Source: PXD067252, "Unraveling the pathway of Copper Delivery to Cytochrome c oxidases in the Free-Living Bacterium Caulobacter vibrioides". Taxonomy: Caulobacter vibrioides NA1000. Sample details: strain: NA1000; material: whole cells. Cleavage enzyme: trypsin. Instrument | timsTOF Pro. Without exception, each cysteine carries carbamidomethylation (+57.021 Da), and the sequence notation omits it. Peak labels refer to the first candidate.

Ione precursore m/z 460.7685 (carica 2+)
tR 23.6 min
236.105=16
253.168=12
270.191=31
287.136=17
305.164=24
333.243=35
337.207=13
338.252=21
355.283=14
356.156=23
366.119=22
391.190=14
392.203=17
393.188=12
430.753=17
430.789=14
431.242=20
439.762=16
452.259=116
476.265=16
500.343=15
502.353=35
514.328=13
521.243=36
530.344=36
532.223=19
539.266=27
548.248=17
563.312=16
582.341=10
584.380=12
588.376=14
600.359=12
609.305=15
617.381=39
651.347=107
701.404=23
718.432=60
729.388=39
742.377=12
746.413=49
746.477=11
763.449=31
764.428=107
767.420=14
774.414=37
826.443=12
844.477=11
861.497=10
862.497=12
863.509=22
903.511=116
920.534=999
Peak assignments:
y3 +SER	391.19
y5 +LF	651.35
y6 +I	764.43
b2 +RI	270.19
b4 +LF	530.34
b5 +S	617.38
b6 +E	746.41
y2-NH3	287.14
y4-NH3	521.24
b2-NH3	253.17
b5-NH3	600.36
b6-NH3	729.39
a3	355.28
prec-NH3(2+)	452.26
prec	920.53
Proposed peptide: RILFSER [98%]
Modified residues: none; Elemental formula: C41H69N13O11; Intensity explained: 66%; Backbone bonds with an ion: 5 of 6; Precursor neutral mass: 919.522 Da; Stretches of unproven order: L3-F4